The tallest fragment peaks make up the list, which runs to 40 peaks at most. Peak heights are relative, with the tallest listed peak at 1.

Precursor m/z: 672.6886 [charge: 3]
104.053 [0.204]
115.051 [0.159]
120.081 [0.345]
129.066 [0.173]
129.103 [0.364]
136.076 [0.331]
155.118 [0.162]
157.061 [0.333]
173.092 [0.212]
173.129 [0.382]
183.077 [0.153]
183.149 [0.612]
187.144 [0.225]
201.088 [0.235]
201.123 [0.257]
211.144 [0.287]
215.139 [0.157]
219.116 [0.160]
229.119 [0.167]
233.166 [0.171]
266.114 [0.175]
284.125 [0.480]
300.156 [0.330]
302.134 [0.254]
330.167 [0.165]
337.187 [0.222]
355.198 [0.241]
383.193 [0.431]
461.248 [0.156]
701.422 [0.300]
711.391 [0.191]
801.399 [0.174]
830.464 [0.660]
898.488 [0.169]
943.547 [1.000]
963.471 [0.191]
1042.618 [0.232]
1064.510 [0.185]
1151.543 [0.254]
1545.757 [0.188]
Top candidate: LFPILADGYESVHISGAAR
Confidence: 0.60
Close rivals: something unlisted (confidence 0.40)
Precursor neutral mass: 2015.044 Da
Assignments: 120.081: immonium F, 136.076: immonium Y, 233.166: a_2+, 461.248: y_5+, 711.391: y_7+, 1545.757: y_15+

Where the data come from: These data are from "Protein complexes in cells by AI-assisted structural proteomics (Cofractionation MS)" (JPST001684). The material is from Bacillus subtilis subsp. subtilis str. 168. Conditions of this sample: strain: 168. Proteins were digested with trypsin. Data were collected on Q Exactive.